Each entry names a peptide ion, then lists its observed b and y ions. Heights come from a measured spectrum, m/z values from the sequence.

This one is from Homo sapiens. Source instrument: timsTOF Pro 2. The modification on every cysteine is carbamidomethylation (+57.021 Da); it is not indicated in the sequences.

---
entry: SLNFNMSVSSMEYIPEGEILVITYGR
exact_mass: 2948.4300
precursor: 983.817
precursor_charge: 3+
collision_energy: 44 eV
mz: [315.166,395.204,462.235,496.251,576.278,609.336,673.869,707.318,708.404,730.411,821.488,934.572,985.501,1063.615,1120.636,1249.679,1327.566,1346.731,1459.816,1490.629,1603.713,1622.879]
intensity: [323,316,338,410,367,266,999,345,72,266,316,216,72,280,151,503,216,481,180,230,72,72]
annotation: ["b3","y3","b4","y4","b5","y5","y12(2+)","b6","y6","y13(2+)","y7","y8","y17(2+)","y9","y10","y11","b12","y12","y13","b13","b14","y14"]

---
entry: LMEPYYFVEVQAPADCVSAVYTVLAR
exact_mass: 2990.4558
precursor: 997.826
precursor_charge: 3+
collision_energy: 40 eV
mz: [246.156,359.240,559.356,722.420,761.390,796.909,797.354,821.488,910.472,944.422,979.557,1043.491,1172.533,1271.602,1399.660]
intensity: [904,999,678,630,595,309,131,119,143,951,773,131,357,238,250]
annotation: ["y2","y3","y5","y6","y14(2+)","y15(2+)","b6","y7","y17(2+)","b7","y9","b8","b9","b10","b11"]

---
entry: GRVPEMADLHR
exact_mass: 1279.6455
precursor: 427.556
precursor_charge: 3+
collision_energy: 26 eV
mz: [313.198,425.262,534.269,539.294,540.289,611.326,612.319,670.334,741.371,742.366,856.398]
intensity: [296,999,245,887,703,744,367,540,683,214,560]
annotation: ["b3","y3","y9(2+)","b5","y4","y5","y10(2+)","b6","b7","y6","b8"]

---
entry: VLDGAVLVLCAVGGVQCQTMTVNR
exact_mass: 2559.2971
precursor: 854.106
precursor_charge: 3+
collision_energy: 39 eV
mz: [289.162,388.230,456.245,489.278,505.231,555.314,569.261,620.318,668.398,721.366,725.350,767.466,840.884,849.425,880.550,897.426,946.961,1009.455,1040.581,1111.618,1137.514,1210.686,1293.604,1324.729,1350.625,1449.694,1520.731]
intensity: [256,512,691,999,256,525,576,730,858,358,653,730,500,538,679,128,141,858,320,563,474,307,755,269,615,282,154]
annotation: ["y2","y3","b5","y4","y8(2+)","b6","y9(2+)","y5","b7","y6","y13(2+)","b8","y15(2+)","y7","b9","y16(2+)","y17(2+)","y8","b10","b11","y9","b12","y11","b14","y12","y13","y14"]

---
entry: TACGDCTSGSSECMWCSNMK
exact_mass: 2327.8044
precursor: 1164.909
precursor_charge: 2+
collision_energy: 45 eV
mz: [639.259,665.202,825.338,853.281,956.379,997.335,1245.452,1332.484,1373.440,1419.516,1476.537,1563.569]
intensity: [143,700,753,130,311,623,597,999,143,571,143,143]
annotation: ["y5","b6","y6","b8","y7","b10","y9","y10","b13","y11","y12","y13"]

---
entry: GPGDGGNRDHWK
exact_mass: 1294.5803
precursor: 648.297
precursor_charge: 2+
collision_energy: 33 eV
mz: [333.192,470.251,585.278,741.379,826.344,963.403,969.465,1084.492,1141.513]
intensity: [923,818,893,575,515,802,666,999,394]
annotation: ["y2","y3","y4","y5","b9","b10","y8","y9","y10"]